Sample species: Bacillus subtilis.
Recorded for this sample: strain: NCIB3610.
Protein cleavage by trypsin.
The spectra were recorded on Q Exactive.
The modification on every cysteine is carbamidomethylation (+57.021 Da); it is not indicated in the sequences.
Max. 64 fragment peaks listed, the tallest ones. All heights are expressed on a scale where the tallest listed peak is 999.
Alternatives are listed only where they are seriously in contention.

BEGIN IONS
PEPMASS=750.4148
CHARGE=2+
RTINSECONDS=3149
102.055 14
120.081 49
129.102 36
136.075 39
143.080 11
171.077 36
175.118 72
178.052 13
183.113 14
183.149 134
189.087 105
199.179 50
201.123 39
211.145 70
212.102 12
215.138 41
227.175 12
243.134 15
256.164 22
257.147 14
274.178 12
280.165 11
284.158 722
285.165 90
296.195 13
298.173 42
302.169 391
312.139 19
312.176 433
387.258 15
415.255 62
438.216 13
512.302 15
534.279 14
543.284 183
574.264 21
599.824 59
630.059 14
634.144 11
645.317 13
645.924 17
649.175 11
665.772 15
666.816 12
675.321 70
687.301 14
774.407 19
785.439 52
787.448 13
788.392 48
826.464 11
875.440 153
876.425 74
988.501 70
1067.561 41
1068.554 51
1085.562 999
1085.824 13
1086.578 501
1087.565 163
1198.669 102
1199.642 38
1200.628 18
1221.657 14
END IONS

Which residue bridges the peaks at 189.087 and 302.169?
Difference 113.082, in line with leucine or isoleucine (L/I) (residue mass 113.084).

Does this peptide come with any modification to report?
No, none to report.

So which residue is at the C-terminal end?
Arginine, i.e. R.

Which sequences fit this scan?
STILPLSLTFDHR, almost certain

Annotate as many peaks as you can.
120.081 [Imm-F]; 171.077 [b2-H2O+]; 175.118 [y1+]; 183.113 [int. LS-H2O]; 183.149 [int. LP-CO]; 189.087 [b2+]; 199.179 [int. IL-CO]; 201.123 [int. LS]; 211.145 [int. LP]; 215.138 [int. TI]; 227.175 [int. IL]; 274.178 [a3+]; 280.165 [int. PLS-H2O]; 284.158 [b3-H2O+]; 298.173 [int. PLS]; 302.169 [b3+]; 312.176 [y2+]; 387.258 [a4+]; 415.255 [b4+]; 438.216 [y7++]; 512.302 [b5+]; 534.279 [y9-H2O++]; 543.284 [y9++]; 574.264 [y4+]; 599.824 [y10++]; 675.321 [y5+]; 788.392 [y6+]; 875.440 [y7+]; 988.501 [y8+]; 1067.561 [y9-H2O+]; 1068.554 [y9-NH3+]; 1085.562 [y9+]; 1198.669 [y10+]